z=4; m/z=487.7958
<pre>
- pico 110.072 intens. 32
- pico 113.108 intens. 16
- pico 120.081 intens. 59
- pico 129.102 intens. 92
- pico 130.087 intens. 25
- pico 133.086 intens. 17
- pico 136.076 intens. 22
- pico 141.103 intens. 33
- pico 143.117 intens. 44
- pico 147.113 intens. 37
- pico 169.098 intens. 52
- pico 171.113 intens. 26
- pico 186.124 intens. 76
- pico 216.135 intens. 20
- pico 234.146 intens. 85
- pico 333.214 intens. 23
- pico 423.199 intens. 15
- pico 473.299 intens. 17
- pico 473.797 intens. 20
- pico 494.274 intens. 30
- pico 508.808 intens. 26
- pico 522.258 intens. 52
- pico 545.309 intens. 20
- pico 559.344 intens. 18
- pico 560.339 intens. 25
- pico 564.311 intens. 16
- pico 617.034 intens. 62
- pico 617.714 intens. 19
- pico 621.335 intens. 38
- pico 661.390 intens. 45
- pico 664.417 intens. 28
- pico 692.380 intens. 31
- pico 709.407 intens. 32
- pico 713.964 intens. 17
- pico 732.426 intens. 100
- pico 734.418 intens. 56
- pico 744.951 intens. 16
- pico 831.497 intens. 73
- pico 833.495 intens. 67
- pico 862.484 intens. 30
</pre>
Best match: VGLDHVVLVK(+57.02)VATAGVVSK (90%)
Mods: carbamidomethylation on K10 | Elemental formula: C88H154N24O25 | Calculated mass: 1947.1517 Da | Error: +1.2 ppm | Explained intensity: 59% | Cleavages seen: 12 of 18 | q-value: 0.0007 | Taxon: Saccharomyces cerevisiae | Precursor neutral mass: 1947.154 Da | Residues whose order the peaks leave open: G2-H5, V7-L8, A14-V16
Marked peaks: 732.426 (y8+) | 129.102 (a2+) | 234.146 (y2+) | 831.497 (y9+) | 833.495 (b8+) | 617.034 (y18+++) | 661.390 (y7+) | 143.117 (int(GL-CO)) | 621.335 (b6+) | 147.113 (y1+) | 110.072 (imm(H)) | 664.417 (y13++) | 508.808 (y10++) | 171.113 (int(GL)) | 560.339 (y6+) | 130.087 (y1-NH3+) | 333.214 (y3+) | 216.135 (y2-H2O+) | 559.344 (b10++) | 713.964 (y14++) | 423.199 (int(GLDH))

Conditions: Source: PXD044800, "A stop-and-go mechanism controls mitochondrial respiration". Taxonomy: Saccharomyces cerevisiae. Conditions of this sample: material: mitochondria. Protein cleavage by trypsin. Spectra from Orbitrap Exploris 480.